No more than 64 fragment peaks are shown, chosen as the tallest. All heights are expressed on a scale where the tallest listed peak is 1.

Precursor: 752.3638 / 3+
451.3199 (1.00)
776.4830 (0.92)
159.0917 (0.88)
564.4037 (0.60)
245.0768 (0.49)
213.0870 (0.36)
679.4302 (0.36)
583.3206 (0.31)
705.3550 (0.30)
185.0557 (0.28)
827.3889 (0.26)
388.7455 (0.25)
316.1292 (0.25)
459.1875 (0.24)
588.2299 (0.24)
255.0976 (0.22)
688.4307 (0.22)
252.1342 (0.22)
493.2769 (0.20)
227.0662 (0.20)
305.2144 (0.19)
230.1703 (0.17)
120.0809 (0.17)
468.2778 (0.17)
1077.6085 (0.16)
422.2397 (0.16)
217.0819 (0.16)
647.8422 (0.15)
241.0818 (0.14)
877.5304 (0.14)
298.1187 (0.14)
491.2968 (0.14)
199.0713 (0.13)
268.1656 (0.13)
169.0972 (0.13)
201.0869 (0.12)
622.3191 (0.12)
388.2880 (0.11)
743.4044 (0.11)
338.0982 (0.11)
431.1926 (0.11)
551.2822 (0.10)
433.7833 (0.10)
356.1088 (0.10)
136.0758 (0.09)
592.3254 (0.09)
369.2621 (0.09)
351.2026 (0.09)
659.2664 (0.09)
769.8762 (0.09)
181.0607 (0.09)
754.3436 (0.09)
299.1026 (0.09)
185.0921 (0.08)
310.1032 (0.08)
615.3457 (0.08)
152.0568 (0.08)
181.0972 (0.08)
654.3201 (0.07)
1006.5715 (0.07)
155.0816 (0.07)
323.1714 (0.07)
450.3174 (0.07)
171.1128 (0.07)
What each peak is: 451.32: y1 | 776.48: y4 | 159.09: immonium W | 564.40: y2 | 213.09: int(PD) | 679.43: y3 | 388.75: y4^2+ | 316.13: int(EW) | 459.19: b3 | 588.23: b4 | 255.10: b2-18 | 305.21: tag ion | 1077.61: y7 | 877.53: y5 | 298.12: int(EW-18) | 268.17: int(PAV) | 169.10: int(PA) | 201.09: int(EA) | 431.19: a3 | 659.27: b5 | 185.09: int(PD-28) | 1006.57: y6 | 171.11: int(AV)
Proposed peptide: [Acetyl]-TEWEAAT[Phospho]PAVAETPDIK[TMTpro]
Confidence in the match: 0.99
Modifications: acetylation on the N-terminus, phosphorylation on T7 and a TMTpro tag on K17 | Calculated monoisotopic mass: 2254.0731 Da | Intensity explained: 53% | Bonds covered: 10 of 16 | From protein: Small ribosomal subunit protein uS7 (Rps5, P97461) | Protein's organism: Mus musculus | Measured neutral mass: 2254.070 Da

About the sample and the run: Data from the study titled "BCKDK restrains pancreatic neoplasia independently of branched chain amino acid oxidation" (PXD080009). The sample under study is from Mus musculus. Conditions of this sample: material: pancreas tissue; extract: phosphopeptide enrichment (Fe-NTA). Enzymatic digestion was performed using trypsin. The fragmentation method was HCD, and the measurements were made on Orbitrap Fusion Lumos.